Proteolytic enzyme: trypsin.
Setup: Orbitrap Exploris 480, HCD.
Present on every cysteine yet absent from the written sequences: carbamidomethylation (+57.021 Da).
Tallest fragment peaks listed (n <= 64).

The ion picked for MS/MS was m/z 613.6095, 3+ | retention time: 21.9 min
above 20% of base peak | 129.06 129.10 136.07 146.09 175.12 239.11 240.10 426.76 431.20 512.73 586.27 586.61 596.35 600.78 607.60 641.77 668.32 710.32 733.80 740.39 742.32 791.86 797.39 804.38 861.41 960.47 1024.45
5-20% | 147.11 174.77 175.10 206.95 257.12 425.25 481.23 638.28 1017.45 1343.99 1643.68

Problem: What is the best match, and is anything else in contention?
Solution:
#1 QQVSNEEYGPHTFM[Oxidation]R - almost certain

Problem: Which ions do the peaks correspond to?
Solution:
175.12 y1
804.38 y6
861.41 y7
431.20 y7^2
1024.45 y8
512.73 y8^2
641.77 y10^2
742.32 y12^2
791.86 y13^2
257.12 b2
740.39 y6-CH4SO
960.47 y8-CH4SO
710.32 y12-CH4SO^2
733.80 y12-NH3^2
239.11 b2-H2O
240.10 b2-NH3
1017.45 b9-H2O
607.60 precursor-H2O^3
136.07 immonium Y

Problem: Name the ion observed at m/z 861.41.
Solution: mz=861.41; ion=y7; description=the last 7 residues (GPHTFMR), charge 1+

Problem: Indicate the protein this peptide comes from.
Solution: Anillin-like protein 1 (ani-1, Q9XTT4), residues 266 to 280.